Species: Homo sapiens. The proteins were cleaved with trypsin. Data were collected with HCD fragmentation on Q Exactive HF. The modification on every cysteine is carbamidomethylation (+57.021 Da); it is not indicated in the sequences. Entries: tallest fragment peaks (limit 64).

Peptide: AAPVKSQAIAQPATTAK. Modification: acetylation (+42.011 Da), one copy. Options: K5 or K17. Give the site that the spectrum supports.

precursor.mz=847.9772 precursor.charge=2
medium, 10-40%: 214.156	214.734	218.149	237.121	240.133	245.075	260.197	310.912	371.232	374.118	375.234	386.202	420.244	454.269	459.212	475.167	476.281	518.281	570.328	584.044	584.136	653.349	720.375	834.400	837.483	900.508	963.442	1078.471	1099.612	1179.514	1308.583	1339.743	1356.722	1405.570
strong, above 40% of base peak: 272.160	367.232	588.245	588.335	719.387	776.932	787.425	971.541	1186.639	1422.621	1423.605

The assignment to K5 agrees with y6 at 588.335, y10 at 971.541 and y12 at 1186.639, while the assignment to K17 does not. Result: site K5, AAPVK[Acetyl]SQAIAQPATTAK.

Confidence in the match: 99%
Peak annotations:
- 218.15: y2
- 420.24: y4
- 588.34: y6
- 787.43: y8
- 900.51: y9
- 971.54: y10
- 1099.61: y11
- 1186.64: y12
- 1356.72: y13
- 776.93: y15 2+
- 240.13: b3
- 570.33: y6-H2O
- 367.23: PVK[Acetyl] internal
- 386.20: K[Acetyl]SQ internal